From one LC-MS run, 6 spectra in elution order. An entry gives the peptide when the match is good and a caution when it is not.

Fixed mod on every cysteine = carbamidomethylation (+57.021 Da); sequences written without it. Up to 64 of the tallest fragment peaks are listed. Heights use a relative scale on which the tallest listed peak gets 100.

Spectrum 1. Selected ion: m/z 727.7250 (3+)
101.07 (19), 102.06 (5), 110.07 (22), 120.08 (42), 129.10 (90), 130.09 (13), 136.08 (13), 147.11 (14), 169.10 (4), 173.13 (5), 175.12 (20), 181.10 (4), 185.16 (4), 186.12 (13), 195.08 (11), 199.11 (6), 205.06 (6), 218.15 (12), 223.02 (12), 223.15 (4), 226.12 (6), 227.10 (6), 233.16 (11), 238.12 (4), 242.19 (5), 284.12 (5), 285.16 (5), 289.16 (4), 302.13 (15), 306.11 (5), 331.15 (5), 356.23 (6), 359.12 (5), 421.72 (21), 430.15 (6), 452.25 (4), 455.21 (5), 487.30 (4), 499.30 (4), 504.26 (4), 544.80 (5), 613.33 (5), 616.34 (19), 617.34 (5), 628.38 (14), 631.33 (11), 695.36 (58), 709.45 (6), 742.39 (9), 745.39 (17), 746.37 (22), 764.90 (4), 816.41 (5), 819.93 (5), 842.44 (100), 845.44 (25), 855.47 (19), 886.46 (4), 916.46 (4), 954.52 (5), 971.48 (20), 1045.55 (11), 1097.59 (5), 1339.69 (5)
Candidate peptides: {"IKNPSTSLGPTLEPEEVVNR isolated at M+1": 0.90}
Mods: none; Protein match: Estradiol 17-beta-dehydrogenase 11 (HSD17B11, Q8NBQ5); Stretches of unproven order: I1-K2, P4-L8, G9-L12
Fragment annotation:
- 102.06: imm(E)
- 175.12: y1
- 242.19: b2
- 289.16: y2
- 356.23: b3
- 421.72: y7++
- 455.21: PEEV internal
- 487.30: y4
- 616.34: y5
- 745.39: y6
- 842.44: y7
- 971.48: y8
- 1339.69: y12

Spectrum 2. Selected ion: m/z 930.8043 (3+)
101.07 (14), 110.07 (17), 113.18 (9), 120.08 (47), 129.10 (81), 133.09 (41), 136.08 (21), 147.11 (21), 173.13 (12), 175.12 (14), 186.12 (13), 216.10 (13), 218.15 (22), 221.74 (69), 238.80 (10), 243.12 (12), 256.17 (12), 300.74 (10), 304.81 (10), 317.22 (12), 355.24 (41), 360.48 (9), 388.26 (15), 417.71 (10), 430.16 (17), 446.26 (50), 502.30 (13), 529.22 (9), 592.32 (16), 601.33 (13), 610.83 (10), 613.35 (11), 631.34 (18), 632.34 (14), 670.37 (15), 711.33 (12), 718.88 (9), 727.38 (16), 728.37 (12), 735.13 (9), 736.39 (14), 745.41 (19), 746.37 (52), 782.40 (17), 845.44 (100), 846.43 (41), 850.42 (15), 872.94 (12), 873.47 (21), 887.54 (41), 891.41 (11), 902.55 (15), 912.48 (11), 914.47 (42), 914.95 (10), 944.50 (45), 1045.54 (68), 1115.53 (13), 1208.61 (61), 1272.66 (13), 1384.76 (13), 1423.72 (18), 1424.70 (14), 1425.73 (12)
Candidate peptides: {"KPIHHFLGTSTFSQ[Deamidated]YTVVDENAVAK": 0.50, "KPIHHFLGTSTFSQYTVVDENAVAK isolated at M+1": 0.45}
A deamidated peptide is hard to tell from a heavier isotope of the unmodified one.
Protein match: All-trans-retinol dehydrogenase [NAD(+)] ADH1B (ADH1B, P00325)
Fragment annotation (top candidate):
- 110.07: imm(H)
- 120.08: imm(F)
- 129.10: y1-H2O
- 136.08: imm(Y)
- 147.11: y1
- 218.15: y2
- 317.22: y3
- 388.26: y4
- 430.16: DENA internal
- 502.30: y5
- 601.33: b11-H2O++
- 613.35: b5
- 631.34: y6
- 632.34: PIHHF internal
- 718.88: b13-NH3++
- 727.38: b13++
- 728.37: y7-H2O
- 745.41: PIHHFL internal
- 746.37: y7
- 845.44: y8
- 914.95: b16-H2O++
- 944.50: y9
- 1045.54: y10
- 1208.61: y11
- 1424.70: y13

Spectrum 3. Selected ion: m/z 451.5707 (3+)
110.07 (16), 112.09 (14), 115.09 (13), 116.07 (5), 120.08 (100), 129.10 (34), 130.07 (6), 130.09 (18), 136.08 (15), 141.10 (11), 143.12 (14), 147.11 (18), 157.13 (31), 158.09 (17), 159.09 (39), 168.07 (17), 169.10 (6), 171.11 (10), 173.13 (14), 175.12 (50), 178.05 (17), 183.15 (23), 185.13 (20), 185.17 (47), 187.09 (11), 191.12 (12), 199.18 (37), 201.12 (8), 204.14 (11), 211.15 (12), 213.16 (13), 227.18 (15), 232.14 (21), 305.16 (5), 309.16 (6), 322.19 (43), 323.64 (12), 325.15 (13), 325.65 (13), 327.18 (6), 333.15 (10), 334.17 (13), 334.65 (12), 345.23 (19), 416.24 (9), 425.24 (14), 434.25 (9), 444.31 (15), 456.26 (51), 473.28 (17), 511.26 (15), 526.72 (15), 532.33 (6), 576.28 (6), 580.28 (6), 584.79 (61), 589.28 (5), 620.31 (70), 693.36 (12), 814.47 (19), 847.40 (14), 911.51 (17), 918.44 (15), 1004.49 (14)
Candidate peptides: {"IAFGDRLEEFR": 0.99}
Mods: none; Precursor error: +1.3 ppm; Protein match: Peroxiredoxin-4 (PRDX4, Q13162); Stretches of unproven order: G4-D5
Fragment annotation:
- 112.09: imm(R-NH3)
- 120.08: imm(F)
- 157.13: a2
- 158.09: y1-NH3
- 175.12: y1
- 185.13: b2
- 305.16: y2-NH3
- 322.19: y2
- 425.24: y6++
- 511.26: y8++
- 576.28: y9-NH3++
- 580.28: y4
- 584.79: y9++
- 620.31: y10++
- 693.36: y5
- 1004.49: y8-NH3

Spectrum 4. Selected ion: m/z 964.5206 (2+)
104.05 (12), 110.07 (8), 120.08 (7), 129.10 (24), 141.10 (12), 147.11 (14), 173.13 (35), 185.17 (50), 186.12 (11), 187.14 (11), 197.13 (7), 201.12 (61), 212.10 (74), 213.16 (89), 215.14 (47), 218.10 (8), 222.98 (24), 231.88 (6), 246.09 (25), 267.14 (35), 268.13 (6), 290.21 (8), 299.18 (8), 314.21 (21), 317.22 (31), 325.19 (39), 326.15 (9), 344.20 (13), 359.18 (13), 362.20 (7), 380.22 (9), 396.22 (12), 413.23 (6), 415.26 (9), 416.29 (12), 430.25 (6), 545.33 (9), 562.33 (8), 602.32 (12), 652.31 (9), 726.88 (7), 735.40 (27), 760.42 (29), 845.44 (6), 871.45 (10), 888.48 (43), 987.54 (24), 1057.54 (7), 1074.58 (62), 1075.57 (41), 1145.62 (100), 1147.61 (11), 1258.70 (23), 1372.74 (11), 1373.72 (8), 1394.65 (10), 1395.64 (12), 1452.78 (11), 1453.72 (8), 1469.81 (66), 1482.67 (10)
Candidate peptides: {"VLMNPNIASVQTNEVGLK isolated at M+1": 0.90}
Mods: none; Protein match: Carbamoyl-phosphate synthase [ammonia], mitochondrial (CPS1, P31327); Stretches of unproven order: V1-L2, T12-N13, G16-L17
Fragment annotation:
- 104.05: imm(M)
- 129.10: y1-H2O
- 147.11: y1
- 185.17: a2
- 212.10: NP internal
- 213.16: b2
- 218.10: MN-CO internal
- 246.09: MN internal
- 317.22: y3
- 325.19: PNI internal
- 326.15: NPN internal
- 344.20: b3
- 359.18: LMN internal
- 396.22: PNIA internal
- 416.29: y4
- 545.33: y5
- 652.31: b6-NH3
- 735.40: y14++
- 760.42: y7
- 871.45: y8-NH3
- 888.48: y8
- 987.54: y9
- 1074.58: y10
- 1145.62: y11
- 1258.70: y12
- 1372.74: y13
- 1452.78: y14-NH3
- 1469.81: y14

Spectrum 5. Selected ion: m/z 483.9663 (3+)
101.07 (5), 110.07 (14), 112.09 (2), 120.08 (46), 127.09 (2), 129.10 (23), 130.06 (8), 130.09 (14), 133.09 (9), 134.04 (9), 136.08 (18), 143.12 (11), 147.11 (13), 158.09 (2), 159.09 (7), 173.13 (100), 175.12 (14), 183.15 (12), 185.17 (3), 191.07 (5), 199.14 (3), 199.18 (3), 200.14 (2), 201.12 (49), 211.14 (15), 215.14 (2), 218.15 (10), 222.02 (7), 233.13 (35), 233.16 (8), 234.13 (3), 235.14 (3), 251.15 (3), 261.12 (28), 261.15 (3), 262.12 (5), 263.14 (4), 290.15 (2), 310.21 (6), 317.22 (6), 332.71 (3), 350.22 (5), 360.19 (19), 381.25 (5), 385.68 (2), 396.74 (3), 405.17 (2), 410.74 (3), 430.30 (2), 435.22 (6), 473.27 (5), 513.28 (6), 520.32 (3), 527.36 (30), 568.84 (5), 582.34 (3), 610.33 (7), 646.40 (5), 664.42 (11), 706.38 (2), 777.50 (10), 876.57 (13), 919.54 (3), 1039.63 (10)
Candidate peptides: {"SLLPYVLHPLVAK": 0.99}
Mods: none; Precursor error: +1.1 ppm; Protein match: Alpha-aminoadipic semialdehyde synthase, mitochondrial (AASS, Q9UDR5); Stretches of unproven order: S1-L2
Fragment annotation:
- 110.07: imm(H)
- 129.10: y1-H2O
- 130.09: y1-NH3
- 136.08: imm(Y)
- 147.11: y1
- 173.13: a2
- 183.15: LP-CO internal
- 200.14: y2-H2O
- 201.12: b2
- 211.14: LP internal
- 218.15: y2
- 233.13: PY-CO internal
- 235.14: YV-CO internal
- 251.15: LH internal
- 261.12: PY internal
- 263.14: YV internal
- 310.21: PLV internal
- 317.22: y3
- 332.71: y6++
- 350.22: VLH internal
- 360.19: PYV internal
- 381.25: PLVA internal
- 430.30: y4
- 473.27: LPYV internal
- 513.28: YVLH internal
- 520.32: y9++
- 527.36: y5
- 568.84: y10++
- 610.33: PYVLH internal
- 664.42: y6
- 777.50: y7
- 876.57: y8
- 1039.63: y9

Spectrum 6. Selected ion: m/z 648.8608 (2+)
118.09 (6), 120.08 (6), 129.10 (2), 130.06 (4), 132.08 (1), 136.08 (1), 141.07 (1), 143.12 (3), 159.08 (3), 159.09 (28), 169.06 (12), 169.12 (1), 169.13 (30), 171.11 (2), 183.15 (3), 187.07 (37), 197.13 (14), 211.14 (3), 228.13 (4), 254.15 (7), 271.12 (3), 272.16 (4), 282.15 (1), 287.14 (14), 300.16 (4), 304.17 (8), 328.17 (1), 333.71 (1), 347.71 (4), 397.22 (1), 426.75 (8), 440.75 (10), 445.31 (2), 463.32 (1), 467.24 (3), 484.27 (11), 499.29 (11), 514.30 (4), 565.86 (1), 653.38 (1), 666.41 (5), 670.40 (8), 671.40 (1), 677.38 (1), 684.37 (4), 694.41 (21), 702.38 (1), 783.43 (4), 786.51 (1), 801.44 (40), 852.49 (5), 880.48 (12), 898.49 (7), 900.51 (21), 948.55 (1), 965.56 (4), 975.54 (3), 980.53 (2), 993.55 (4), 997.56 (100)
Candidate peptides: {"EGIPVMRPLWV": 0.99}
Mods: none; Precursor error: +0.8 ppm; Protein match: Neutral alpha-glucosidase AB (GANAB, Q14697); Stretches of unproven order: E1-G2, P8-L9
Fragment annotation:
- 118.09: y1
- 143.12: GI-CO internal
- 159.08: a2
- 159.09: imm(W)
- 169.06: b2-H2O
- 169.13: PV-CO internal
- 171.11: GI internal
- 183.15: IP-CO internal
- 187.07: b2
- 197.13: PV internal
- 211.14: IP internal
- 272.16: a3
- 282.15: b3-H2O
- 300.16: b3
- 304.17: y2
- 328.17: PVM internal
- 397.22: PLW internal
- 484.27: PVMR internal
- 499.29: y8++
- 514.30: y4
- 653.38: y5-NH3
- 670.40: y5
- 694.41: PVMRPL internal
- 801.44: y6
- 900.51: y7
- 965.56: a9
- 975.54: b9-H2O
- 980.53: y8-NH3
- 993.55: b9
- 997.56: y8

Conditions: The sample originates from Homo sapiens. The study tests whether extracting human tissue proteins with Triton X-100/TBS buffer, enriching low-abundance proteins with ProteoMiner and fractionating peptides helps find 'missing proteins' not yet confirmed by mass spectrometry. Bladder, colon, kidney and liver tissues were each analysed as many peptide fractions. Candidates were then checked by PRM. Recorded for this sample: material: liver tissue; method: LC-MS/MS, Q Exactive HF. The method of fragmentation was HCD.